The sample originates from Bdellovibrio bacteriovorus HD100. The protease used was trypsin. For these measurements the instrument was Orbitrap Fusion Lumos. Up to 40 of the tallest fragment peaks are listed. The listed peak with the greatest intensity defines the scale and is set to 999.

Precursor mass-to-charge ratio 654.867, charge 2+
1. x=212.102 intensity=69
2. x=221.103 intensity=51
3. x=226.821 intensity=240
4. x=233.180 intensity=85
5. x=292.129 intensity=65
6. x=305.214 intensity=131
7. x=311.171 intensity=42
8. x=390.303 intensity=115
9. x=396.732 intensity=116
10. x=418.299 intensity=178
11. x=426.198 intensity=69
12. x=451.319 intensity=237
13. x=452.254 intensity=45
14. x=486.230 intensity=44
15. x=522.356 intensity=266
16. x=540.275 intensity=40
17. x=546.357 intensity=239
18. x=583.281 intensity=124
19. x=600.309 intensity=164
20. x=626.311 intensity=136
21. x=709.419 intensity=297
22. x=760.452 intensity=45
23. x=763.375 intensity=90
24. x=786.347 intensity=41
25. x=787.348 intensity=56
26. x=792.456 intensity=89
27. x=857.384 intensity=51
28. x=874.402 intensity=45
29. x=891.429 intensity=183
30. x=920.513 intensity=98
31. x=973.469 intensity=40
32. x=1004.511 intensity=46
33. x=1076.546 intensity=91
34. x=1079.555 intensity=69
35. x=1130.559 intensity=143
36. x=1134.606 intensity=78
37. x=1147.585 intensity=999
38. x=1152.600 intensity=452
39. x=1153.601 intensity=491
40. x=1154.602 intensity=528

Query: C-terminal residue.
R, that is, arginine.

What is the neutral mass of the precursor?
Result 1307.719 Da; calc: (m/z − 1.00728) × 2.

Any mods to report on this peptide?
Reportable modification: yes; a TMTpro tag on the N-terminus.

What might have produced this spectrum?
(tmtpro)-IQYPNVDR (99%)

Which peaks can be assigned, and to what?
m/z 600.309: y5
m/z 763.375: y6
m/z 891.429: y7
m/z 418.299: b1
m/z 546.357: b2
m/z 709.419: b3
m/z 920.513: b5
m/z 1134.606: b7
m/z 486.230: y4-17
m/z 583.281: y5-17
m/z 874.402: y7-17
m/z 390.303: a1
m/z 311.171: internal-PNV
m/z 426.198: internal-PNVD
m/z 305.214: intact tag

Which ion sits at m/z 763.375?
What appears at m/z 763.375 is y6, namely the last 6 residues (YPNVDR), charge 1+.

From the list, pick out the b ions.
b1, b2, b3, b5 and b7.